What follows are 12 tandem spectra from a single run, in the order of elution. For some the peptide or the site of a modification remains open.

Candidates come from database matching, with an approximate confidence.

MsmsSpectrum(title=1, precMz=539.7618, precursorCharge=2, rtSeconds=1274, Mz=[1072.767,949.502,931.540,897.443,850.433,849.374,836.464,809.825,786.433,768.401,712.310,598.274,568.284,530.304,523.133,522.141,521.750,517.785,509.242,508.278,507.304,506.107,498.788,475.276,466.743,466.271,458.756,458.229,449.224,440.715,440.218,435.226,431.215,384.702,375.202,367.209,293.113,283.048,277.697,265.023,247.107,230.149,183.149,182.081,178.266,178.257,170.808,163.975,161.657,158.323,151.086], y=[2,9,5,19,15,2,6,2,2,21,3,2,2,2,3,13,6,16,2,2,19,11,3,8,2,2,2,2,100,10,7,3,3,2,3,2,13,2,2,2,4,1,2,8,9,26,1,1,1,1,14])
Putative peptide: KTHNSSLEY
Assignment confidence: 0.99
Peak annotations: 182.081 [y1] | 598.274 [y5] | 712.310 [y6] | 849.374 [y7] | 230.149 [b2] | 367.209 [b3] | 568.284 [b5] | 768.401 [b7] | 384.702 [b7^2+] | 897.443 [b8] | 449.224 [b8^2+] | 293.113 [y2-18] | 440.218 [b8-18^2+] | 440.715 [b8-17^2+]

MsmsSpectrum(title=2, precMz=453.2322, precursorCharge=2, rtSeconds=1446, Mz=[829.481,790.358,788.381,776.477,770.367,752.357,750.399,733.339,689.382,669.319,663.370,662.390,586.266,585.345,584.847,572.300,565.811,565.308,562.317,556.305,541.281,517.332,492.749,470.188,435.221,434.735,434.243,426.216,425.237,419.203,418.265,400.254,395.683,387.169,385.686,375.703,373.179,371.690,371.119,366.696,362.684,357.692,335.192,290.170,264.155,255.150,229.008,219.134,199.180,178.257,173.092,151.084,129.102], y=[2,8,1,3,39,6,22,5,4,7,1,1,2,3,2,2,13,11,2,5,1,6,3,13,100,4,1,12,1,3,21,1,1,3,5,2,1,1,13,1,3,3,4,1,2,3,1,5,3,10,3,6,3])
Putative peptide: ESGDVKATV
Assignment confidence: 0.99
Peak annotations: 219.134 [y2] | 290.170 [y3] | 418.265 [y4] | 517.332 [y5] | 689.382 [y7] | 788.381 [b8] | 400.254 [y4-18] | 371.119 [b4-18] | 470.188 [b5-18] | 669.319 [b7-18] | 770.367 [b8-18] | 385.686 [b8-18^2+]
Probably co-isolated: GVSTNISTK [z=2] - 335.192 [y3] | 562.317 [y5] | 572.300 [b6] | 663.370 [y6] | 750.399 [y7]

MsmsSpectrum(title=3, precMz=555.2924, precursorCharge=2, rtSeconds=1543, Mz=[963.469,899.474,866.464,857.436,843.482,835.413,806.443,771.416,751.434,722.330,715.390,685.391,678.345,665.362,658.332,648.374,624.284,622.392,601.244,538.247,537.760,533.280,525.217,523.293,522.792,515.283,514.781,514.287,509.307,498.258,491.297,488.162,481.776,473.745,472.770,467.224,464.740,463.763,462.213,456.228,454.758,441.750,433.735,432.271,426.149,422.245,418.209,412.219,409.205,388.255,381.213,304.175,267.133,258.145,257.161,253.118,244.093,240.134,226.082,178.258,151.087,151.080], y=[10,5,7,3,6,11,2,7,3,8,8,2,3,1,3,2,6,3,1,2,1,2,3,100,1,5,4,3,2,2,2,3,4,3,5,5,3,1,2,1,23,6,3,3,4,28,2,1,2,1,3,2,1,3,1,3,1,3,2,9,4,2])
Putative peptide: RM[Oxidation]GTPYLQK
Assignment confidence: 0.90
Peak annotations: 388.255 [y3] | 648.374 [y5] | 806.443 [y7] | 462.213 [b4] | 722.330 [b6] | 835.413 [b7] | 418.209 [b7^2+] | 963.469 [b8] | 257.161 [y2-18] | 258.145 [y2-17] | 658.332 [b6-64] | 771.416 [b7-64] | 409.205 [b7-18^2+] | 899.474 [b8-64] | 523.293 [prec-64^2+]

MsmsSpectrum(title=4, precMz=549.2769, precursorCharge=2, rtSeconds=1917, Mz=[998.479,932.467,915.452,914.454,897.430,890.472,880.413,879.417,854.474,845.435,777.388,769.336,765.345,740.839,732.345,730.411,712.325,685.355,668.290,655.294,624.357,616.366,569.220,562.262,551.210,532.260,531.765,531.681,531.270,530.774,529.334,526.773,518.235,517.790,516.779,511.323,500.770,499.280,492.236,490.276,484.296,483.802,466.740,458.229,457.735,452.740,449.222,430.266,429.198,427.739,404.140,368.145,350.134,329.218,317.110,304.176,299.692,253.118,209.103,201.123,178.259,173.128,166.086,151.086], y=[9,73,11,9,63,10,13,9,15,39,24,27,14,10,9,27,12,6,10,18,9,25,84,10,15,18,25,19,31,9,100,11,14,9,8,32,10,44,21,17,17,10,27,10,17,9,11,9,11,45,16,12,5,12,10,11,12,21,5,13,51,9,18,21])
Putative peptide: VTKTVSNDSF
Assignment confidence: 0.99
Peak annotations: 166.086 [y1] | 253.118 [y2] | 368.145 [y3] | 569.220 [y5] | 668.290 [y6] | 769.336 [y7] | 897.430 [y8] | 449.222 [y8^2+] | 998.479 [y9] | 201.123 [b2] | 329.218 [b3] | 430.266 [b4] | 529.334 [b5] | 616.366 [b6] | 730.411 [b7] | 845.435 [b8] | 932.467 [b9] | 466.740 [b9^2+] | 350.134 [y3-18] | 551.210 [y5-18] | 879.417 [y8-18] | 511.323 [b5-18] | 914.454 [b9-18] | 457.735 [b9-18^2+] | 458.229 [b9-17^2+] | 173.128 [a2] | 317.110 [internal SND] | 404.140 [internal SNDS]

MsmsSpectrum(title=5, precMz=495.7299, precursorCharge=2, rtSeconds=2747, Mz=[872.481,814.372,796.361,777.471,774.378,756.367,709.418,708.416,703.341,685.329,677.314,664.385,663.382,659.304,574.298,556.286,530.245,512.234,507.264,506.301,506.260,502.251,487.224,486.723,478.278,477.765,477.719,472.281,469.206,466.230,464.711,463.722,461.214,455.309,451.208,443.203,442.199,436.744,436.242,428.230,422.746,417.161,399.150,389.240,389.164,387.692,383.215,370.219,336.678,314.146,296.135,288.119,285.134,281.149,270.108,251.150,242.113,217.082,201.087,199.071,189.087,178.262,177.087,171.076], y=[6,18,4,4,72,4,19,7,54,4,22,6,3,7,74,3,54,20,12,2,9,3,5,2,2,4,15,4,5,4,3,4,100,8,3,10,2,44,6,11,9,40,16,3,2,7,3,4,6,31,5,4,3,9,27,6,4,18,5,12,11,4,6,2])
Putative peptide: DTAEIFHSA
Assignment confidence: 0.99
Peak annotations: 177.087 [y2] | 314.146 [y3] | 461.214 [y4] | 574.298 [y5] | 703.341 [y6] | 774.378 [y7] | 387.692 [y7^2+] | 217.082 [b2] | 288.119 [b3] | 417.161 [b4] | 530.245 [b5] | 677.314 [b6] | 814.372 [b7] | 451.208 [b8^2+] | 296.135 [y3-18] | 443.203 [y4-18] | 556.286 [y5-18] | 685.329 [y6-18] | 756.367 [y7-18] | 199.071 [b2-18] | 270.108 [b3-18] | 399.150 [b4-18] | 512.234 [b5-18] | 659.304 [b6-18] | 796.361 [b7-18] | 442.199 [b8-18^2+] | 189.087 [a2] | 389.164 [a4] | 502.251 [a5] | 486.723 [prec-18^2+] | 201.087 [internal AE] | 285.134 [internal FH]

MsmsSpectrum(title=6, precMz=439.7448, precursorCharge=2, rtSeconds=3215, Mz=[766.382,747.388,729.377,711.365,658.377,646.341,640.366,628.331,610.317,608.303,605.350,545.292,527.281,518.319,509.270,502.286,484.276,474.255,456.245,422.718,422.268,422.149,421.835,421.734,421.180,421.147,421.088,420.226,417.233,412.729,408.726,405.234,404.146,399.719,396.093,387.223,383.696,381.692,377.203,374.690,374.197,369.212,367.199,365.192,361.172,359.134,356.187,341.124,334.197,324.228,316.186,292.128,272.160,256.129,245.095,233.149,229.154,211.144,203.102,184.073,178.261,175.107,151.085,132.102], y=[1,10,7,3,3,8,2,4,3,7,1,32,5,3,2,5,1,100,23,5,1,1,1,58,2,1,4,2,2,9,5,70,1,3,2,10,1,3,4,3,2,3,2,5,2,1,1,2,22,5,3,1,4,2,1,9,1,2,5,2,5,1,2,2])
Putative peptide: TTASIATTL
Assignment confidence: 0.99
Peak annotations: 132.102 [y1] | 233.149 [y2] | 334.197 [y3] | 405.234 [y4] | 518.319 [y5] | 605.350 [y6] | 203.102 [b2] | 361.172 [b4] | 474.255 [b5] | 545.292 [b6] | 646.341 [b7] | 747.388 [b8] | 316.186 [y3-18] | 387.223 [y4-18] | 658.377 [y7-18] | 256.129 [b3-18] | 456.245 [b5-18] | 527.281 [b6-18] | 628.331 [b7-18] | 729.377 [b8-18] | 175.107 [a2] | 272.160 [internal ASI]

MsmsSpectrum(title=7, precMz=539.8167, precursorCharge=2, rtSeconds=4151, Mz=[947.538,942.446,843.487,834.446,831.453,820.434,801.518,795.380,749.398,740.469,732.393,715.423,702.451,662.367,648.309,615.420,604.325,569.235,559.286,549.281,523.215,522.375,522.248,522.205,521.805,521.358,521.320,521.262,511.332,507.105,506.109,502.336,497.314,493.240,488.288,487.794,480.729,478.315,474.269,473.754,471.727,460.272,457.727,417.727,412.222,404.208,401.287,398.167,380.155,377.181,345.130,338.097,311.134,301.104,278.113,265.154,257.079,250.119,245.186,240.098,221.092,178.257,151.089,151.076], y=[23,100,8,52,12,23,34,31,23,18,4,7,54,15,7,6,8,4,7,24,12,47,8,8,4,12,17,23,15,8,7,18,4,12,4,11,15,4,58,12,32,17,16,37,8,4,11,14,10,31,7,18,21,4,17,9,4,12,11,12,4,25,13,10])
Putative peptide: NYVSLTRIL
Assignment confidence: 0.99
Peak annotations: 245.186 [y2] | 401.287 [y3] | 502.336 [y4] | 615.420 [y5] | 702.451 [y6] | 801.518 [y7] | 278.113 [b2] | 377.181 [b3] | 834.446 [b7] | 417.727 [b7^2+] | 947.538 [b8] | 474.269 [b8^2+] | 559.286 [b5-18] | 250.119 [a2]
Probably co-isolated: EQASLHFFV [z=2] - 265.154 [y2] | 412.222 [y3] | 549.281 [y4] | 662.367 [y5] | 749.398 [y6] | 820.434 [y7]

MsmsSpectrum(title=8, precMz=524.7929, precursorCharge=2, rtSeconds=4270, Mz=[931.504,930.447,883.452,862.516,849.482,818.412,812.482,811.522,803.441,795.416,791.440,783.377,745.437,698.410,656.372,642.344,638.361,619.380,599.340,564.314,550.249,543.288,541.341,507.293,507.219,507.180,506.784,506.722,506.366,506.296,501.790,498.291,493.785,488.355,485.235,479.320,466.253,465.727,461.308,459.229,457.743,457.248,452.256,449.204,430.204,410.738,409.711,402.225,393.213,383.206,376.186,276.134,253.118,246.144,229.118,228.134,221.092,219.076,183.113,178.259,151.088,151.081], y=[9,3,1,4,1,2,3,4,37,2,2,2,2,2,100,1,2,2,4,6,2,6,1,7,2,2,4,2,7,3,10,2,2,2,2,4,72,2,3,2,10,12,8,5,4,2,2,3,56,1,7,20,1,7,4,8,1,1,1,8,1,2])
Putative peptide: DASRLIFQV
Assignment confidence: 0.99
Peak annotations: 246.144 [y2] | 393.213 [y3] | 506.296 [y4] | 619.380 [y5] | 862.516 [y7] | 430.204 [b4] | 543.288 [b5] | 656.372 [b6] | 803.441 [b7] | 402.225 [b7^2+] | 931.504 [b8] | 466.253 [b8^2+] | 228.134 [y2-18] | 229.118 [y2-17] | 376.186 [y3-17] | 638.361 [b6-18] | 457.248 [b8-18^2+] | 457.743 [b8-17^2+] | 276.134 [internal FQ]

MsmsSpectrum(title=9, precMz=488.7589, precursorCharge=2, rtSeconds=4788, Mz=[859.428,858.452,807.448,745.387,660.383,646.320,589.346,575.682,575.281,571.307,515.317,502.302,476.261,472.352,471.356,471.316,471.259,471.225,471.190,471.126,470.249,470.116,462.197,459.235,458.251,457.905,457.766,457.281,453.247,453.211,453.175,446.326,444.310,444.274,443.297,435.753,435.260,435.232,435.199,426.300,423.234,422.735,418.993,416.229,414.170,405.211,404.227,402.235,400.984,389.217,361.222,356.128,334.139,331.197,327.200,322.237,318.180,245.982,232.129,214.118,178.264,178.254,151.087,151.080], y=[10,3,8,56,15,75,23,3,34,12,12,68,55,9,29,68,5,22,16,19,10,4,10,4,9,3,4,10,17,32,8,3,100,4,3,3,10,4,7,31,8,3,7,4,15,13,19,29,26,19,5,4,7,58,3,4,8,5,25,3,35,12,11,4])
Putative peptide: DAFQLAVNV
Assignment confidence: 0.99
Peak annotations: 232.129 [y2] | 331.197 [y3] | 402.235 [y4] | 515.317 [y5] | 334.139 [b3] | 462.197 [b4] | 575.281 [b5] | 646.320 [b6] | 745.387 [b7] | 859.428 [b8] | 214.118 [y2-18]
Probably co-isolated: GLFALPFGR [z=2] - 318.180 [b3] | 389.217 [b4] | 476.261 [y4] | 502.302 [b5] | 589.346 [y5] | 660.383 [y6] | 807.448 [y7]

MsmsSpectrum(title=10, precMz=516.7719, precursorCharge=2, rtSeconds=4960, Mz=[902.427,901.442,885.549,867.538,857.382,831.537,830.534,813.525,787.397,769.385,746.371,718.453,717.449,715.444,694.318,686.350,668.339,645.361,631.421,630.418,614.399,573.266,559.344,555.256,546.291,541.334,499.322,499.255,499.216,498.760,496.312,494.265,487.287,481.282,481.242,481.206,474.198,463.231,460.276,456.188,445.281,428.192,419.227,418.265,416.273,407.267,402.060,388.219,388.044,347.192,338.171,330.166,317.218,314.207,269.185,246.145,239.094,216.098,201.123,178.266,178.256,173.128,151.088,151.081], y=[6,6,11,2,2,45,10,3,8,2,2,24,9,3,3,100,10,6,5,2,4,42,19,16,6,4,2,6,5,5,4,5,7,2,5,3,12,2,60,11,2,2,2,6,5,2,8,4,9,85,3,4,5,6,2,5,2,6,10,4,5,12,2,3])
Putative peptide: ESAWVLTNI
Assignment confidence: 0.99
Peak annotations: 246.145 [y2] | 347.192 [y3] | 460.276 [y4] | 559.344 [y5] | 474.198 [b4] | 573.266 [b5] | 686.350 [b6] | 787.397 [b7] | 901.442 [b8] | 330.166 [y3-17] | 541.334 [y5-18] | 456.188 [b4-18] | 555.256 [b5-18] | 668.339 [b6-18] | 769.385 [b7-18] | 216.098 [internal TN] | 314.207 [internal VLT]

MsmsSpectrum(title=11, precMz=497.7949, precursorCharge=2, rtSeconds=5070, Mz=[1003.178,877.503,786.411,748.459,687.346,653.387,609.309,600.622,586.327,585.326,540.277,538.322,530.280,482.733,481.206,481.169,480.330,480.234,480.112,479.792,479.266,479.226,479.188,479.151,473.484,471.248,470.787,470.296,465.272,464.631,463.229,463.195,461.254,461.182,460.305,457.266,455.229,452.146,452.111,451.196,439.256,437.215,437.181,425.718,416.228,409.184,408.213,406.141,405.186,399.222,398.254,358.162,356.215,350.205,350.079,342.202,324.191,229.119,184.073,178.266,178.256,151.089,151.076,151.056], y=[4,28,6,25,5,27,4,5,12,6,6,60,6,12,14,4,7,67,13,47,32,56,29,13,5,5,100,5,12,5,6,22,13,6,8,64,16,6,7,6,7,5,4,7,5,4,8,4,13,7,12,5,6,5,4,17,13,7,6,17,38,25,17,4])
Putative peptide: EVIPVPIEV
Assignment confidence: 0.55
Next best: ELVPVPIEV (0.45)
The fragments do not clearly separate these candidates.
Peak annotations under the best match: 457.266 [y4] | 653.387 [y6] | 229.119 [b2] | 342.202 [b3] | 439.256 [b4] | 538.322 [b5] | 748.459 [b7] | 877.503 [b8] | 324.191 [b3-18]

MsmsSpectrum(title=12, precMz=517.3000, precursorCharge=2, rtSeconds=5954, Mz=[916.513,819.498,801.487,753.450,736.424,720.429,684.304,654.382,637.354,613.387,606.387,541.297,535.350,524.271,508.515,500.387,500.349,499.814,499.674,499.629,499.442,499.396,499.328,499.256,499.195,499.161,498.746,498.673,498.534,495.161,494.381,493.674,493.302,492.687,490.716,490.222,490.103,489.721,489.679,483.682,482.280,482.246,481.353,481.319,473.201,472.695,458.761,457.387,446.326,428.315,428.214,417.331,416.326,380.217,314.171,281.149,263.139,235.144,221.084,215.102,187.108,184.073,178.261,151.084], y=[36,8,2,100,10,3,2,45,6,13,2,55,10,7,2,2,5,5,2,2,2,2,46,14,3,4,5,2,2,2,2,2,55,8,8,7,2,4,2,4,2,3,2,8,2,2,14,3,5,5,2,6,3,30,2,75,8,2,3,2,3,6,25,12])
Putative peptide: DVVNILVYV
Assignment confidence: 0.99
Peak annotations: 281.149 [y2] | 380.217 [y3] | 493.302 [y4] | 606.387 [y5] | 720.429 [y6] | 819.498 [y7] | 215.102 [b2] | 314.171 [b3] | 428.214 [b4] | 541.297 [b5] | 654.382 [b6] | 753.450 [b7] | 916.513 [b8] | 263.139 [y2-18] | 524.271 [b5-17] | 637.354 [b6-17] | 736.424 [b7-17] | 187.108 [a2]

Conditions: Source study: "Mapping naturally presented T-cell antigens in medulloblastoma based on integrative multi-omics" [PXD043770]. This sample is of Homo sapiens origin. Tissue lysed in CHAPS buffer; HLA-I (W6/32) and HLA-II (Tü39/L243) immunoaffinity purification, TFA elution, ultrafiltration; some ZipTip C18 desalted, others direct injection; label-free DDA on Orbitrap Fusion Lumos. Conditions of this sample: material: brain tumor tissue; clinical group: medulloblastoma; extract: HLA class I immunoprecipitation (W6/32). Sample preparation did not include digestion with a protease. Peptides were fragmented with CID and the spectra were recorded on Orbitrap Fusion Lumos.